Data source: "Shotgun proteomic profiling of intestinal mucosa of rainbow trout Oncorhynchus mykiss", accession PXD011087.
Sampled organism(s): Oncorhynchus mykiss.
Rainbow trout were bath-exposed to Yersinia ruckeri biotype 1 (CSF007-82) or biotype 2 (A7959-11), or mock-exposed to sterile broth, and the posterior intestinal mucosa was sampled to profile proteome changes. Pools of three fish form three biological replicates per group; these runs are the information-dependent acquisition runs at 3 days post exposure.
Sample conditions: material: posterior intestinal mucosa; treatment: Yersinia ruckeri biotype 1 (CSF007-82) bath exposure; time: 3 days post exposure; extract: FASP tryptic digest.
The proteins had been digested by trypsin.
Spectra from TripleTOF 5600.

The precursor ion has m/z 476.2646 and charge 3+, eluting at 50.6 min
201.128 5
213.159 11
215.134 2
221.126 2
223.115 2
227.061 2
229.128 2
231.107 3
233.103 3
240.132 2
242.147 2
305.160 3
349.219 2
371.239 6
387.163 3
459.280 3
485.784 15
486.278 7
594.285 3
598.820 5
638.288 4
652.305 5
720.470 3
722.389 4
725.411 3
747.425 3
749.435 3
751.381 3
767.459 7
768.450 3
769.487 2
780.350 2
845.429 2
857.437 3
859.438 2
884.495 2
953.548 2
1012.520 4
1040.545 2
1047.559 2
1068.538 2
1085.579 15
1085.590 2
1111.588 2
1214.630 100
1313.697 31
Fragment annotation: 213.159 b2 | 371.239 y3 | 485.784 y8++ | 598.820 y10-H2O++ | 767.459 y7-NH3 | 1085.590 y9 | 1214.630 y10 | 1313.697 y11
Interpretation: IVEDWSGLRPVR
Confidence: strong, 90%
Chemical formula: C64H103N19O18 | Mass error: -0.6 ppm | Share of listed intensity explained: 61% | Backbone bonds with an ion: 5 of 11 | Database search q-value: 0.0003 | Neutral mass: 1425.772 Da | Stretches of unproven order: W5-R9, P10-R12